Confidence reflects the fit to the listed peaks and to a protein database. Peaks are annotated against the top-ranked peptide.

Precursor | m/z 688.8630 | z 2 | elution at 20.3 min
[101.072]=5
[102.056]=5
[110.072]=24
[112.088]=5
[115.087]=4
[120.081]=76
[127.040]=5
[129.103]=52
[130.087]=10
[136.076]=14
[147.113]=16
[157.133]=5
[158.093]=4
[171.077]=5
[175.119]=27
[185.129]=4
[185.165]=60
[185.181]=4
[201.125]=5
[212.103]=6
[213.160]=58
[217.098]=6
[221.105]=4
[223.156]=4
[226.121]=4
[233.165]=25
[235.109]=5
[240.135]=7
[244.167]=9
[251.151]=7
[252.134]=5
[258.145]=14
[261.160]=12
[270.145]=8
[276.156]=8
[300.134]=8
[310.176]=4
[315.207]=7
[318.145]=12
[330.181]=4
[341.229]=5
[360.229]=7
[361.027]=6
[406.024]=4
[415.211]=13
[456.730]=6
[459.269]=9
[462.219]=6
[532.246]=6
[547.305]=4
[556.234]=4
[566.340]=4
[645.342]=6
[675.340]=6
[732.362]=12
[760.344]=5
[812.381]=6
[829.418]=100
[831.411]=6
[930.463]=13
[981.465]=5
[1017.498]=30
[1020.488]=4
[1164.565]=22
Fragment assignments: 175.119 = y1 | 459.269 = y4 | 675.340 = y6 | 732.362 = y7 | 829.418 = y8 | 415.211 = y8++ | 930.463 = y9 | 1017.498 = y10 | 1164.565 = y11 | 213.160 = b2 | 360.229 = b3 | 158.093 = y1-NH3 | 456.730 = y9-H2O++ | 185.165 = a2 | 217.098 = internal-FS-H2O | 233.165 = internal-LF-CO | 235.109 = internal-FS | 261.160 = internal-LF | 556.234 = internal-PGSENA | 102.056 = immonium E | 112.088 = immonium R-NH3 | 120.081 = immonium F
Assignment: VLFSTPGSENAVR (firm, 99%)
Calculated monoisotopic mass: 1375.7096 Da | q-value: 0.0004 | Protein: Molybdenum cofactor biosynthesis protein B (moaB, A0A0K2GB33) | Measured neutral mass: 1375.711 Da | Residues whose order the peaks leave open: V1-L2, S8-E9, N10-V12

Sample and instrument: Organism: Nitrospira moscoviensis. The sample: strain: M-1; genome: NZ_CP011801.1; material: cells; medium: NOB mineral salts medium with nitrite; setting: membrane bioreactor, steady state; extract: membrane protein fraction (DDM solubilised). Digestion: trypsin. The mass spectrometer used for acquisition was Q Exactive.